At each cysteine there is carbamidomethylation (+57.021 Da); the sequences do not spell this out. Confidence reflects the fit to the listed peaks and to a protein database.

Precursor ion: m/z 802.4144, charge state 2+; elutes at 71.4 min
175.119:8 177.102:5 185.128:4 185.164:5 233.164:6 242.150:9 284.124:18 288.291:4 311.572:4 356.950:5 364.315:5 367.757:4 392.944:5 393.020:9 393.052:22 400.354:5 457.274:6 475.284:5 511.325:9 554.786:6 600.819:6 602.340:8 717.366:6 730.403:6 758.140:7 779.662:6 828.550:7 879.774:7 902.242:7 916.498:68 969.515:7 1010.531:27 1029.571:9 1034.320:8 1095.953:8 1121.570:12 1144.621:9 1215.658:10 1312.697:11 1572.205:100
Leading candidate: GFSPADISVQWLQR 99%
Modifications: none
Bonds covered: 8 of 13
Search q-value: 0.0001
Precursor neutral mass: 1602.814 Da
Ion assignments: 916.498 y7, 284.124 internal PAD, 1312.697 y11, 1215.658 y10, 1144.621 y9, 1029.571 y8, 602.340 y4, 175.119 y1, 730.403 y5, 177.102 a2

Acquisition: The biological material was derived from Schistosoma mansoni. Sample details: material: esophageal fragment of adult worm; time: adult, 45 days after mouse infection. Peptides were produced with trypsin as the protease. The mass spectrometer was Q Exactive HF.